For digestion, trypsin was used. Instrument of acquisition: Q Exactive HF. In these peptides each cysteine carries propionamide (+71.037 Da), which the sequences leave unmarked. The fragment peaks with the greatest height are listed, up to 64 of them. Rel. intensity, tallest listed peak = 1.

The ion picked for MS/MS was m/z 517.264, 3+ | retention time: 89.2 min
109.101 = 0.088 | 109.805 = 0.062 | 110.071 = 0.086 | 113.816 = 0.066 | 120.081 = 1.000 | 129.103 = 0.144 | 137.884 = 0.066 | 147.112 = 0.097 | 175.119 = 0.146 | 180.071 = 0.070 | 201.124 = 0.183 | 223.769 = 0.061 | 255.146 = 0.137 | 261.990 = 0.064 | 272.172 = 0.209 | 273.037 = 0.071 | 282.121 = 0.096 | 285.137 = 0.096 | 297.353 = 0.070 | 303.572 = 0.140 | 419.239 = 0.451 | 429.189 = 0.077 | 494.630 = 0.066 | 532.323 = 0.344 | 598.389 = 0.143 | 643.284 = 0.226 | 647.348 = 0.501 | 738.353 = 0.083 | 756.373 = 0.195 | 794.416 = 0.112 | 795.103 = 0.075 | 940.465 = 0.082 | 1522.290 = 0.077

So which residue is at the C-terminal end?
Arginine, written R.

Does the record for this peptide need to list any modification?
Nope.

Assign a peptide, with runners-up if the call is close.
SGHFVDLFDIFPR [high, 99%]

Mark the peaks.
m/z 120.081: Imm-F
m/z 647.348: y5
m/z 419.239: y3
m/z 532.323: y4
m/z 643.284: b6
m/z 272.172: y2
m/z 756.373: b7
m/z 175.119: y1
m/z 255.146: y2-17
m/z 794.416: y6
m/z 282.121: b3
m/z 285.137: HF internal
m/z 110.071: Imm-H
m/z 738.353: b7-18
m/z 429.189: b4

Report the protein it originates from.
von Willebrand factor A domain-containing protein 8 (VWA8, F1MIM5), residues 1115 to 1127.

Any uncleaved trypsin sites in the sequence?
Missed cleavages: none.

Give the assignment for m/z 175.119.
The peak at m/z 175.119 is y1: the last residue (R), charge 1+.

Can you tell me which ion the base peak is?
Assignment for m/z 120.081: Imm-F, i.e. the immonium ion of phenylalanine.